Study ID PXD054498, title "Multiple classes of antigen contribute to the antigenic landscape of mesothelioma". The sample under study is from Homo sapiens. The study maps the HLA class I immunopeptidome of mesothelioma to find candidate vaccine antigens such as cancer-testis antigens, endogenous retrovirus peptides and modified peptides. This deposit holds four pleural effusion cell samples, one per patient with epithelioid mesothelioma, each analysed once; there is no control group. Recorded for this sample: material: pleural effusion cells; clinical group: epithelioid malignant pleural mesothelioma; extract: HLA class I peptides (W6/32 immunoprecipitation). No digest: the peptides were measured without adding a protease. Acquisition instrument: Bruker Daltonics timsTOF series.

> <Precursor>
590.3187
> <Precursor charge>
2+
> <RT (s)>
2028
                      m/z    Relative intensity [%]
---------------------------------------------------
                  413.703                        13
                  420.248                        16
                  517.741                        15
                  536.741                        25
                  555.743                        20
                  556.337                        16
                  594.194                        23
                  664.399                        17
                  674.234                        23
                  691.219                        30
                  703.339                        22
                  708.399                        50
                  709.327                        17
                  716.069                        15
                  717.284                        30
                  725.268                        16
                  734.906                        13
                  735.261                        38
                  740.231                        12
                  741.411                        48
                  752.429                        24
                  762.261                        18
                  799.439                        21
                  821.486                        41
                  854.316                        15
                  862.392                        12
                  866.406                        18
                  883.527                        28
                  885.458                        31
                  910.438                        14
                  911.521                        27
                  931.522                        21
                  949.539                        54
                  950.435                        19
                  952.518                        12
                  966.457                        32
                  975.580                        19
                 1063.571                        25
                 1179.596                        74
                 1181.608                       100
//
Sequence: TEQLLRGLSY
Certainty: almost certain, 99%
PTMs: none
Elemental formula: C52H86N14O17
Calculated monoisotopic mass: 1178.6295 Da
Mass error: -5.7 ppm
Intensity explained: 25%
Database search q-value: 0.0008
Source protein: Mitogen-activated protein kinase kinase kinase 1 (MAP3K1, Q13233)
Protein positions: 1350-1359
Order taken from the database: T1-E2, L5-R6, G7-L8, S9-Y10
Ion assignments:
708.399	y6
741.411	b6
821.486	y7
883.527	a8
911.521	b8
931.522	y8-H2O
949.539	y8